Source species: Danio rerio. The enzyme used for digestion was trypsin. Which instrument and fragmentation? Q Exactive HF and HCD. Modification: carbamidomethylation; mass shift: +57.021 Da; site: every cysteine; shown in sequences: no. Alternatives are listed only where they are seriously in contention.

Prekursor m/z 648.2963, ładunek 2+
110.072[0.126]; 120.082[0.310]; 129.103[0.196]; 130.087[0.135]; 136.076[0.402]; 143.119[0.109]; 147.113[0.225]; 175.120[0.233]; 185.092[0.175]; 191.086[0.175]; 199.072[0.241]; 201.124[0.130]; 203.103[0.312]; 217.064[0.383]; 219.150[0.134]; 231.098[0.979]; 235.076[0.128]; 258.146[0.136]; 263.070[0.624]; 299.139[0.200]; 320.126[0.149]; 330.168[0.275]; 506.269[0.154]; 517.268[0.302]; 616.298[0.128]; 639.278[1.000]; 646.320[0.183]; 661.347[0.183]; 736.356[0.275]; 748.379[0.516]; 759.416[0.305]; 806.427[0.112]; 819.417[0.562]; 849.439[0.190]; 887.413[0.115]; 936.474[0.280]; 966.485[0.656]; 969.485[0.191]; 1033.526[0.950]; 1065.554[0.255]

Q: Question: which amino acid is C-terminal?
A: K (lysine).

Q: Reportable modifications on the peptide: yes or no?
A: Yes, this peptide carries oxidation on M1.

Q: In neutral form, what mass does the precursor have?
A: The expression (m/z − 1.00728) × 2 evaluates to 1294.578 Da.

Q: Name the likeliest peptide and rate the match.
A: {"M(+15.99)DPSLTEMVEK": "confident, 99%"}

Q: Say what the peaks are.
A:
m/z 147.113: y1
m/z 506.269: y4
m/z 736.356: y6
m/z 849.439: y7
m/z 936.474: y8
m/z 1033.526: y9
m/z 517.268: y9^2
m/z 263.070: b2
m/z 129.103: y1-H2O
m/z 130.087: y1-NH3
m/z 258.146: y2-H2O
m/z 199.072: b2-CH4SO
m/z 235.076: a2
m/z 616.298: parent-CH4SO^2

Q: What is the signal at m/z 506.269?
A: m/z 506.269 = y4; the last 4 residues (MVEK), charge 1+.